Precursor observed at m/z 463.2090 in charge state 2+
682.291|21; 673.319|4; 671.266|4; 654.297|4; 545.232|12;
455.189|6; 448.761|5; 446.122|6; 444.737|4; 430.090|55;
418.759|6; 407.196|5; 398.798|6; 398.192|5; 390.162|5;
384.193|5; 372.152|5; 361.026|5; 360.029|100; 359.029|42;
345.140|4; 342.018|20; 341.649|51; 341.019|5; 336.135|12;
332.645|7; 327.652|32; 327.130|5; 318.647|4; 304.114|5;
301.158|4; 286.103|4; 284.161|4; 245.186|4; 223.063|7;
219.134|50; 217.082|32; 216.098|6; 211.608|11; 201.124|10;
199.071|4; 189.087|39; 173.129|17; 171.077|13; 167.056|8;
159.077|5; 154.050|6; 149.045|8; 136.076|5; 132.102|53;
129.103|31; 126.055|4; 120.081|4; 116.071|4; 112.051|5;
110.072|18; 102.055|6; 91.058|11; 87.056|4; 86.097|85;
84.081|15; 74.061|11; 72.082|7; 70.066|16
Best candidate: SESSNTTSL (prob. 0.50); else SESNTSTSI (prob. 0.40)
Another sequence also explains some of the peaks.
Fragment annotation (first sequence):
682.291|21 [unknown]; 673.319|4 [unknown]; 671.266|4 [unknown]; 654.297|4 [unknown]; 545.232|12 [unknown];
455.189|6 [unknown]; 448.761|5 [unknown]; 446.122|6 [unknown]; 444.737|4 [unknown]; 430.090|55 [unknown];
418.759|6 [unknown]; 407.196|5 [unknown]; 398.798|6 [unknown]; 398.192|5 [unknown]; 390.162|5 [internal SSNT];
384.193|5 [unknown]; 372.152|5 [unknown]; 361.026|5 [unknown]; 360.029|100 [unknown]; 359.029|42 [unknown];
345.140|4 [unknown]; 342.018|20 [unknown]; 341.649|51 [unknown]; 341.019|5 [unknown]; 336.135|12 [unknown];
332.645|7 [unknown]; 327.652|32 [unknown]; 327.130|5 [unknown]; 318.647|4 [unknown]; 304.114|5 [b3+];
301.158|4 [unknown]; 286.103|4 [b3-H2O+]; 284.161|4 [unknown]; 245.186|4 [unknown]; 223.063|7 [unknown];
219.134|50 [y2+]; 217.082|32 [b2+]; 216.098|6 [unknown]; 211.608|11 [unknown]; 201.124|10 [y2-H2O+];
199.071|4 [b2-H2O+]; 189.087|39 [a2+]; 173.129|17 [unknown]; 171.077|13 [unknown]; 167.056|8 [unknown];
159.077|5 [unknown]; 154.050|6 [unknown]; 149.045|8 [unknown]; 136.076|5 [unknown]; 132.102|53 [y1+];
129.103|31 [unknown]; 126.055|4 [unknown]; 120.081|4 [unknown]; 116.071|4 [unknown]; 112.051|5 [unknown];
110.072|18 [unknown]; 102.055|6 [imm. E]; 91.058|11 [unknown]; 87.056|4 [imm. N]; 86.097|85 [imm. L/I];
84.081|15 [unknown]; 74.061|11 [imm. T]; 72.082|7 [unknown]; 70.066|16 [unknown]

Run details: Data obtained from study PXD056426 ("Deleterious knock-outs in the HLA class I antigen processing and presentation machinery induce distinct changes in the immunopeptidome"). Sample source (organism): Homo sapiens. Sample conditions: strain: HAP1; material: cultured cells; extract: HLA class I immunopeptides (W6/32 immunoprecipitation). Measurement was carried out with no protease digestion. Instrument: Q Exactive HF, HCD.